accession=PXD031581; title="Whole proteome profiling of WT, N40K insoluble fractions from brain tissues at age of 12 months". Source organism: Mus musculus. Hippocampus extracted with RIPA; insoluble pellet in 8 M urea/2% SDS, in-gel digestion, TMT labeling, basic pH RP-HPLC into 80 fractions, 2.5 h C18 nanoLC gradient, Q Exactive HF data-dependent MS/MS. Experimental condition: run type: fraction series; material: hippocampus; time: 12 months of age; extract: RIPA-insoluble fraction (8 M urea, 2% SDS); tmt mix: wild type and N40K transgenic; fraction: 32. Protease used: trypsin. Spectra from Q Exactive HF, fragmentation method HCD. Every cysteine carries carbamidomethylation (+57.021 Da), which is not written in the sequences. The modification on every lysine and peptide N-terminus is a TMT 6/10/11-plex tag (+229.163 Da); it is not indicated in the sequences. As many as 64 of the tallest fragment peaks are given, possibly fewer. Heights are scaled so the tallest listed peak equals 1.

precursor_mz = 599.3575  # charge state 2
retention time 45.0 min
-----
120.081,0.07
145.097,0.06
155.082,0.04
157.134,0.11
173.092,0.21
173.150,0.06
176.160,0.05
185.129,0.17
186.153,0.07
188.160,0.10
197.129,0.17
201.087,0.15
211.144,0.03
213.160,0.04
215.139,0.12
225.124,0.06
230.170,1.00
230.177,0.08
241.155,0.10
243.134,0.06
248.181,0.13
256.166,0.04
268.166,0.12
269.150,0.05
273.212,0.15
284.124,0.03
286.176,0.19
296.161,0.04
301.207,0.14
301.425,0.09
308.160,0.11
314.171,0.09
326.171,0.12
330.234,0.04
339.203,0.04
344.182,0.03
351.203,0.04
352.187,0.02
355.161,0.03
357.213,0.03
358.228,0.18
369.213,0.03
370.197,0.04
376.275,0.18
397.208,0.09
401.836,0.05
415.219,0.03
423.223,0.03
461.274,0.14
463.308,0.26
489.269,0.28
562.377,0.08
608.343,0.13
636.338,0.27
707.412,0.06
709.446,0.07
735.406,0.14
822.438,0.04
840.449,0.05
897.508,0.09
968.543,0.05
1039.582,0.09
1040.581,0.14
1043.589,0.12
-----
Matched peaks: 376.28 = y1; 463.31 = y2; 562.38 = y3; 709.45 = y4; 897.51 = y6; 301.21 = b1; 358.23 = b2; 489.27 = b3; 636.34 = b4; 735.41 = b5; 822.44 = b6; 273.21 = a1; 330.23 = a2; 461.27 = a3; 608.34 = a4; 707.41 = a5; 120.08 = immonium F; 230.17 = intact tag
Peptide call: AGMFVSK (confidence 99%)
Elemental formula: C49[13C]8H94N10[15N]2O13S
Monoisotopic mass: 1196.6993 Da
Precursor mass error: +0.9 ppm
Intensity explained: 48%
Bond coverage: 6 of 6
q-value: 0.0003
Taxon: Mus musculus
Observed mass: 1196.700 Da
Order taken from the database: none